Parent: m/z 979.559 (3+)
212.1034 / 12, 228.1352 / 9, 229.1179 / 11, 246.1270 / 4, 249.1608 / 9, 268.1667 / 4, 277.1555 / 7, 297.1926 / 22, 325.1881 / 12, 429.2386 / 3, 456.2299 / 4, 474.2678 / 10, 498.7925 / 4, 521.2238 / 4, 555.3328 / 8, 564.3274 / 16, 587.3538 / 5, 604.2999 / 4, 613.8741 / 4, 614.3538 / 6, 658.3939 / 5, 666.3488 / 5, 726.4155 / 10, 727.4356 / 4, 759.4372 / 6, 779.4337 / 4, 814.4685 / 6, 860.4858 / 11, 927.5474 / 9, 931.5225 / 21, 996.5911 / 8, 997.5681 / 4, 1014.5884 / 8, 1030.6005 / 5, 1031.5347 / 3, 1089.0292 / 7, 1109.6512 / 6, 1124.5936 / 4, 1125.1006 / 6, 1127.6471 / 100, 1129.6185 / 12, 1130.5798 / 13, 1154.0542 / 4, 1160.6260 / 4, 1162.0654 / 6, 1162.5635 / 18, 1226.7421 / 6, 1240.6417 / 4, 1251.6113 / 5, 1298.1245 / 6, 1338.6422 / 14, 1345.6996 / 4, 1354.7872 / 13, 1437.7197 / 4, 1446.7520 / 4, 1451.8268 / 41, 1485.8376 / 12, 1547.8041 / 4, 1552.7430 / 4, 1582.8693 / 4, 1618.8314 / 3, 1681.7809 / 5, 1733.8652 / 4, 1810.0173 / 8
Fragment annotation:
y6 474.2678
y7 +I 587.3538
y8 +A 658.3939
y9 +T 759.4372
y10 +T 860.4858
y11 +A 931.5225
y12 +V 1030.6005
y17 1451.8268
y17^2+ 726.4155
b6 614.3538
b8 +SL 814.4685
b9 +L 927.5474
b10 +S 1014.5884
b12 +IV 1226.7421
b12^2+ 613.8741
b13 +Q 1354.7872
b14 +M 1485.8376
b15 +P 1582.8693
b18 +GGI 1810.0173
b10-H2O 996.5911
b10-NH3 997.5681
b10-H2O^2+ 498.7925
b11-H2O 1109.6512
b11-H2O^2+ 555.3328
internal PGG 212.1034
internal VQ 228.1352
internal ID 229.1179
internal GIP 268.1667
internal PGGI 325.1881
internal IDSL 429.2386
internal VQMP 456.2299
Top candidate: SLKGIDSLLSIVQMPGGIPVATTAIGAAGAK
P(correct): 0.70
Also possible: SLKGLDSLLSIVQMPGGIPVATTAIGAAGAK (0.25)
The sequence fits with Ile and with Leu.
Precursor neutral mass: 2935.655 Da

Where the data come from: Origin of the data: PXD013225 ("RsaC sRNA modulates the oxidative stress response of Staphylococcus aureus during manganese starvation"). The biological material was derived from Staphylococcus aureus. Cytoplasmic protein extracts from cells grown 6 h, trypsin digestion, label-free spectral count nanoLC-MS/MS (TripleTOF 5600 or Q Exactive), in triplicate. Experimental condition: material: cytoplasmic proteins; method: label-free nanoLC-MS/MS. Enzyme used for proteolysis: trypsin.